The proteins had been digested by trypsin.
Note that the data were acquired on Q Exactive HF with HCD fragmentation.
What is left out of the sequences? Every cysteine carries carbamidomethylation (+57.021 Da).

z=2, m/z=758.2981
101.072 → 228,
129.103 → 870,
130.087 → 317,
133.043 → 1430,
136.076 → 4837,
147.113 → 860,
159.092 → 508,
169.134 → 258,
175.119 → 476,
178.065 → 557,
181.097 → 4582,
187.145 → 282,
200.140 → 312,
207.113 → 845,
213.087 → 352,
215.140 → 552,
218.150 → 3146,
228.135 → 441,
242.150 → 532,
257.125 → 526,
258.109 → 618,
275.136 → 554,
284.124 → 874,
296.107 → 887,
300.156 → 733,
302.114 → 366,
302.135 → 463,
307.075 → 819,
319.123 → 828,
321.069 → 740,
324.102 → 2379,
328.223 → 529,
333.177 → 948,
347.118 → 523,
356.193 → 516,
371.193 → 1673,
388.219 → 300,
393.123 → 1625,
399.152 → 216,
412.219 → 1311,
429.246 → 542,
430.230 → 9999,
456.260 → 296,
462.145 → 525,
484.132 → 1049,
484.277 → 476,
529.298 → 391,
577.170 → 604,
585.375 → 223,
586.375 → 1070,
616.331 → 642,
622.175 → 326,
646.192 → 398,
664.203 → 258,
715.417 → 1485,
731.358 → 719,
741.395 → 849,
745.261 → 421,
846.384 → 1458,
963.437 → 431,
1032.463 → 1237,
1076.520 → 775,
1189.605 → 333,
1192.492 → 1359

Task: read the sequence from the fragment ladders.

Taking the precursor at m/z 758.2981 with its charge of 2+, we get a neutral mass of 1514.582 Da.

y series | from C-terminus | start H2O + H+ (19.018):
y1 147.113: +128.095 = K
y2 218.150: +71.037 = A
y3 333.177: +115.027 = tentatively D
y4 430.230: +97.053 = P
y5 529.298: +99.068 = V
y6 616.331: +87.033 = S
y7 731.358: +115.027 = D
y8 846.384: +115.026 = D
y9 1032.463: +186.079 = W
y10 1192.492: +160.029 = C(+57.02)
Gap between the last y ion and the whole peptide (MH+): 323.10 = a gap (could be C(+57.02) + Y, in either order)

b ions, from the N-terminus, starting at a proton (1.007):
b2 324.102: +323.095 = a gap (could be C(+57.02) + Y, in either order)
b3 484.132: +160.030 = C(+57.02)

Result: <gap 323.095>CWDDSVP<gap 115.027>AK, incomplete where a mass is shown.

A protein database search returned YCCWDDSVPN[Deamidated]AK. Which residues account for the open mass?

- YC[Carbamidomethyl]: calculated 323.094, observed 323.095
- N[Deamidated]: calculated 115.027, observed 115.027
Peptide mass: 1514.581 Da (calculated).

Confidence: 99%
Peak assignments:
- y1+, 147.11
- y2+, 218.15
- y3+, 333.18
- y4+, 430.23
- y5+, 529.30
- y6+, 616.33
- y7+, 731.36
- y8+, 846.38
- y9+, 1032.46
- y10+, 1192.49
- b2+, 324.10
- b3+, 484.13
- y1-H2O+, 129.10
- y1-NH3+, 130.09
- y2-H2O+, 200.14
- y4-H2O+, 412.22
- y6-NH3++, 300.16
- a2+, 296.11
- int. PN[Deamidated], 213.09
- int. PN[Deamidated]A, 284.12
- int. WD, 302.11
- int. DSV, 302.14
- int. CW-CO, 319.12
- int. CC, 321.07
- int. CW, 347.12
- int. CWD, 462.15
- int. CWDD, 577.17
- int. CCWD, 622.18
- Imm-C(cam), 133.04
- Imm-Y, 136.08
- Imm-W, 159.09